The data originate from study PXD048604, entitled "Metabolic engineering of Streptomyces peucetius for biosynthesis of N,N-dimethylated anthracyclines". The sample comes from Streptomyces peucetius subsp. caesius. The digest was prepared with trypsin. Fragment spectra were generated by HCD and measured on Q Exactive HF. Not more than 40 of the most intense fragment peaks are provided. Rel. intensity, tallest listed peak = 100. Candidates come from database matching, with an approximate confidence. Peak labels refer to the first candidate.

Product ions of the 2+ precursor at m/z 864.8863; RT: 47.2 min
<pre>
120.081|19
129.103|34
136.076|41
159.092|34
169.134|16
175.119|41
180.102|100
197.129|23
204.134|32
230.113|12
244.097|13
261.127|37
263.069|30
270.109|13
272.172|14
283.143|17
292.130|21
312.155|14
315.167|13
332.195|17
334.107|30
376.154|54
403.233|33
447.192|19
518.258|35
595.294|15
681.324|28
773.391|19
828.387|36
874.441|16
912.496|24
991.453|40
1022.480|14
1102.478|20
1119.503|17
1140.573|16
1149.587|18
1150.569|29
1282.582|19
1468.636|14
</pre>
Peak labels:
immonium F: 120.081
y1-H2O: 129.103
immonium Y: 136.076
b2-CH4SO: 197.129
y2: 204.134
b2: 261.127
int. M[Oxidation]D: 263.069
int. YQ: 292.130
b3-CH4SO: 312.155
y3-NH3: 315.167
y3: 332.195
int. M[Oxidation]DA: 334.107
b3: 376.154
y4: 403.233
b4: 447.192
y5: 518.258
y6: 681.324
y7: 828.387
y8: 991.453
y9-NH3: 1102.478
y9: 1119.503
y10: 1282.582
y12: 1468.636
Top candidate: LM[Oxidation]DAYQYFYDAQGK (99%)
Chemical formula: C79H109N17O25S | Precursor error: +4.6 ppm | Bonds covered: 11 of 13 | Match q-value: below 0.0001 | Precursor neutral mass: 1727.758 Da